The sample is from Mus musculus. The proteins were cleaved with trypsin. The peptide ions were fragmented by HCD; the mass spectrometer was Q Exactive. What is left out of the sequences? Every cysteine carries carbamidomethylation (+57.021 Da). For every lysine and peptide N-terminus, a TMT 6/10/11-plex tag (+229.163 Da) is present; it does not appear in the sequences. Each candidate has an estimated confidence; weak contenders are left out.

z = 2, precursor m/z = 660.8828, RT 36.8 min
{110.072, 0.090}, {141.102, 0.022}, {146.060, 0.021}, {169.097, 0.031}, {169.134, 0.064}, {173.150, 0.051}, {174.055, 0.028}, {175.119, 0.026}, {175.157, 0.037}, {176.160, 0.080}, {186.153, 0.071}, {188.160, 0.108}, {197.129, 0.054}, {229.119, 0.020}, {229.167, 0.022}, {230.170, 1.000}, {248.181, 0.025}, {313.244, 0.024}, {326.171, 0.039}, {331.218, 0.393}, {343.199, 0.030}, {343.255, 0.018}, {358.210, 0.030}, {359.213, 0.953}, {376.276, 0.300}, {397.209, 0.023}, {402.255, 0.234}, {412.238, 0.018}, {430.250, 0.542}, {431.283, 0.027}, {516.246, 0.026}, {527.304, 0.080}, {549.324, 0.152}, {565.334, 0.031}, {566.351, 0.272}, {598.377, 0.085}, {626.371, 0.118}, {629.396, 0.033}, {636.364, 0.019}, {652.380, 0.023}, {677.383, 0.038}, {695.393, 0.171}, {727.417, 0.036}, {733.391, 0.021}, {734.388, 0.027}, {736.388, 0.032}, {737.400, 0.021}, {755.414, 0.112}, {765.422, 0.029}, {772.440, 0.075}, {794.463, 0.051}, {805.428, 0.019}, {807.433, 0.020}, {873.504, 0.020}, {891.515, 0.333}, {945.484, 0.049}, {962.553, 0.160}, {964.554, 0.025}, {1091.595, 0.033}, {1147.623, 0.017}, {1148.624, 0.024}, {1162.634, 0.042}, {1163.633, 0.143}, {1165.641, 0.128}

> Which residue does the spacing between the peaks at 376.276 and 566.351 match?
Delta = 190.075; match: tryptophan (W) with oxidation to kynurenine (residue mass 190.074).

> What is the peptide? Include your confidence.
EAPVEW(kyn)K
Estimated confidence: fairly high, 90%

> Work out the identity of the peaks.
141.102 [AP-CO internal], 169.097 [AP internal], 169.134 [PV-CO internal], 197.129 [PV internal], 229.119 [VE internal], 230.170 [cleaved tag], 326.171 [PVE internal], 331.218 [a1], 359.213 [b1], 376.276 [y1], 397.209 [APVE internal], 402.255 [a2], 412.238 [b2-H2O], 430.250 [b2], 516.246 [PVEW(kyn) internal], 527.304 [b3], 549.324 [y2-NH3], 566.351 [y2], 598.377 [a4], 626.371 [b4], 677.383 [y3-H2O], 695.393 [y3], 727.417 [a5], 737.400 [b5-H2O], 755.414 [b5], 794.463 [y4], 873.504 [y5-H2O], 891.515 [y5], 945.484 [b6], 962.553 [y6]